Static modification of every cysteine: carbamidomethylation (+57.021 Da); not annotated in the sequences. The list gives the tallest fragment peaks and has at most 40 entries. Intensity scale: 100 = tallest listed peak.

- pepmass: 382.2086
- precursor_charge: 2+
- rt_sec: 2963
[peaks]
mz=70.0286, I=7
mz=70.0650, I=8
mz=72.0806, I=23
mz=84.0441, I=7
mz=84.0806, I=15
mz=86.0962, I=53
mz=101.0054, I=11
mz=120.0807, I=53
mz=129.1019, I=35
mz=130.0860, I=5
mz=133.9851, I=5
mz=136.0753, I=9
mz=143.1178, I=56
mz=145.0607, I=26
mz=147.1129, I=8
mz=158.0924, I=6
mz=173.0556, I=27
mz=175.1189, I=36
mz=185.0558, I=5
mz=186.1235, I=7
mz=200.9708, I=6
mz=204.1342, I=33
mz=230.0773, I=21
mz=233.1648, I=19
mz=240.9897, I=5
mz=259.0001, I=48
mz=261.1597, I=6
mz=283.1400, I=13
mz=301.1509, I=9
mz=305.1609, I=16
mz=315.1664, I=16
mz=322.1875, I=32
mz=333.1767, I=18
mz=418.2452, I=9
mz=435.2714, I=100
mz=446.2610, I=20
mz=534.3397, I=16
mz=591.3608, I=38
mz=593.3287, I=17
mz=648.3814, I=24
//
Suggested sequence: N(deam)GGVLFR (0.99)
PTMs: deamidation on N1
Molecular formula: C34H54N10O10
Calculated monoisotopic mass: 762.4024 Da
Precursor error: +0.3 ppm
Backbone bonds with an ion: 6 of 6
Protein: DUF1995 domain-containing protein (KIW84_024099, A0A9D4YIH7)
Observed mass: 762.403 Da
Peaks accounted for: 72.0806 immonium V, 86.0962 immonium L/I, 120.0807 immonium F, 145.0607 a2, 158.0924 y1-17, 173.0556 b2, 175.1189 y1, 230.0773 b3, 233.1648 internal LF-28, 261.1597 internal LF, 305.1609 y2-17, 322.1875 y2, 418.2452 y3-17, 435.2714 y3, 534.3397 y4, 591.3608 y5, 648.3814 y6

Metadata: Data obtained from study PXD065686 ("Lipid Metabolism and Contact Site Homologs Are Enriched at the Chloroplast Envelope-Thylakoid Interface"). The sample originates from Lathyrus oleraceus. Sample conditions: material: chloroplast membrane fraction; extract: sucrose gradient membrane fraction, in-gel tryptic digest. Enzyme: trypsin. The peptides were measured on Orbitrap Eclipse.